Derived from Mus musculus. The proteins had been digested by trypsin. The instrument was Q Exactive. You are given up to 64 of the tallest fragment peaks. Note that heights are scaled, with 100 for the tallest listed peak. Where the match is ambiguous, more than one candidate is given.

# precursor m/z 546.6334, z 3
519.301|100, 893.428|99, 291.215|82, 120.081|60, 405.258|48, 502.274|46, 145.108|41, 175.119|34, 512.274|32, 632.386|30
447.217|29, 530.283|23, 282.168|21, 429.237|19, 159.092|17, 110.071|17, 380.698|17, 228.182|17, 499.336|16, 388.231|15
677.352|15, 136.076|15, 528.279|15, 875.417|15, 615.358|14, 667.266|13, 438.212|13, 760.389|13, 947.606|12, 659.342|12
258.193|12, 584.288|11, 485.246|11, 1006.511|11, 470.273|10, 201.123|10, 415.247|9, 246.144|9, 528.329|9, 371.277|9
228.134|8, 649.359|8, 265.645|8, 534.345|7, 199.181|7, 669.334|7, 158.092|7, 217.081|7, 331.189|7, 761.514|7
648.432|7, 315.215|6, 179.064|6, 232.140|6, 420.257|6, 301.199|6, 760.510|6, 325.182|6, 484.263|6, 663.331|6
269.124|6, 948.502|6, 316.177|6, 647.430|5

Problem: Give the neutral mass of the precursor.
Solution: Taking the proton mass 1.00728 off the m/z and then multiplying by 3 gives 1636.878 Da.

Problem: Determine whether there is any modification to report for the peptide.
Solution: The answer is yes: an iTRAQ 4-plex tag on the N-terminus and an iTRAQ 4-plex tag on K11.

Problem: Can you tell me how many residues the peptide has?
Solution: It contains 11 residues.

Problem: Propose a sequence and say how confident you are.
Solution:
1. [iTRAQ4plex]-HFTFTDLLNNK[iTRAQ4plex] | 99%

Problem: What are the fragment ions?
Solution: {"y3": 519.301, "b6": 893.428, "y1": 291.215, "immonium F": 120.081, "y2": 405.258, "y3-17": 502.274, "intact tag": 145.108, "b3-18": 512.274, "y4": 632.386, "b6(2+)": 447.217, "b3": 530.283, "b1": 282.168, "b2": 429.237, "immonium H": 110.071, "b5-18(2+)": 380.698, "y2-17": 388.231, "b4": 677.352, "b6-18": 875.417, "y4-17": 615.358, "b6-18(2+)": 438.212, "b5-18": 760.389, "b4-18": 659.342, "b7": 1006.511, "internal LN": 228.134, "a4": 649.359, "b3(2+)": 265.645, "internal TD": 217.081}

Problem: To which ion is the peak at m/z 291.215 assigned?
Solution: The signal at m/z 291.215 is annotated y1: the last residue (K), charge 1+.

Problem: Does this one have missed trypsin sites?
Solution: None.

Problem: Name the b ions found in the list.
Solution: b1, b2, b3, b4, b6 and b7.

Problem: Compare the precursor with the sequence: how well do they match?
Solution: The mass error is -2.0 ppm, as the calculated m/z is 546.6345.